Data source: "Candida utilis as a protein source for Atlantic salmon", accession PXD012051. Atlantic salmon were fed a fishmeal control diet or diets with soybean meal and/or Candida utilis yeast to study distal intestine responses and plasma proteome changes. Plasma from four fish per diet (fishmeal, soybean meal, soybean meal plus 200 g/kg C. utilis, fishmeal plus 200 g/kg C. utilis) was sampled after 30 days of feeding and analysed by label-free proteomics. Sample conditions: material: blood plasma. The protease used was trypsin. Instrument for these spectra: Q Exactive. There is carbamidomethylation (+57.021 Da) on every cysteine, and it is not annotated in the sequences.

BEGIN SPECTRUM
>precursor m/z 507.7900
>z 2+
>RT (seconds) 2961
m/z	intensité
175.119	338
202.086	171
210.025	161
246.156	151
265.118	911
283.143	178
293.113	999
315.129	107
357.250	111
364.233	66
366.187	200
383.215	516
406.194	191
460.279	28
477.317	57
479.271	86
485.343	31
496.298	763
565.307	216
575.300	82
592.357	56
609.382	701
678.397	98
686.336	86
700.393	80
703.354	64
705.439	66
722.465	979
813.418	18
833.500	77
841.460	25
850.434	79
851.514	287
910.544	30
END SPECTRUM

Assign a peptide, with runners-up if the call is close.
- YELLIHAR [99%]

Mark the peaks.
175.119 = y1; 246.156 = y2; 265.118 = a2; 293.113 = b2; 364.233 = int LIH; 366.187 = y3-NH3; 383.215 = y3; 406.194 = b3; 477.317 = int LLIH; 479.271 = y4-NH3; 496.298 = y4; 592.357 = y5-NH3; 609.382 = y5; 705.439 = y6-NH3; 722.465 = y6; 833.500 = y7-H2O; 851.514 = y7

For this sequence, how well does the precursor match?
Error -0.4 ppm vs. calculated m/z 507.7902.

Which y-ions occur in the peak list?
y1, y2, y3, y4, y5, y6 and y7.

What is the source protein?
Inter-alpha-trypsin inhibitor heavy chain H3 isoform X1 (LOC106583443, A0A1S3P657), residues 154 to 161; the same sequence is also encoded elsewhere (other genes: 1).

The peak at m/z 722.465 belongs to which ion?
The peak at m/z 722.465 belongs to y6, i.e. the last 6 residues (LLIHAR), charge 1+.